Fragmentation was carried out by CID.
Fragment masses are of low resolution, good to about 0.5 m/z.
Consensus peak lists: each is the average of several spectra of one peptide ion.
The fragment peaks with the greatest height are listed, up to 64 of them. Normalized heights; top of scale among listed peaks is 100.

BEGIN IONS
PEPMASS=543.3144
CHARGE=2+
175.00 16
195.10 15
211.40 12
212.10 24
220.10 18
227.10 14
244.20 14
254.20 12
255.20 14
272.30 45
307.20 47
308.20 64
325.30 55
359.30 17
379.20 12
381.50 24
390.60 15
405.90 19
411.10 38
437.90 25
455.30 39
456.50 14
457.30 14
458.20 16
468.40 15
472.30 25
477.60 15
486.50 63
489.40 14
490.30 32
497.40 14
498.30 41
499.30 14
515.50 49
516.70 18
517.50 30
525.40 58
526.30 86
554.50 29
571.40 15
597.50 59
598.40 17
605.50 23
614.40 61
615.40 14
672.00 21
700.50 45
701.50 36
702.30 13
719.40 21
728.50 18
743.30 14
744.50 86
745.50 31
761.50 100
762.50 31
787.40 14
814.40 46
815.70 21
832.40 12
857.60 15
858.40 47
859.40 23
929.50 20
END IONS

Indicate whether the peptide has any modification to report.
No reportable modification.

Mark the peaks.
175.00 = y1, 272.30 = y2, 515.50 = y4, 614.40 = y5, 761.50 = y6, 381.50 = y6²⁺, 437.90 = y7²⁺, 486.50 = y8²⁺, 212.10 = b2, 325.30 = b3, 472.30 = b4, 571.40 = b5, 814.40 = b7, 254.20 = y2-H2O, 255.20 = y2-NH3, 497.40 = y4-H2O, 857.60 = y7-NH3, 195.10 = b2-NH3, 307.20 = b3-H2O, 615.40 = y5 iso1, 762.50 = y6 iso1

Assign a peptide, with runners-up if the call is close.
NPLFVSRPR (0.99)

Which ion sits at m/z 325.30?
m/z 325.30 corresponds to b3, i.e. the first 3 residues (NPL), charge 1+.

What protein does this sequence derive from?
Large ribosomal subunit protein eL8 (rpl8, O13672), residues 24 to 32.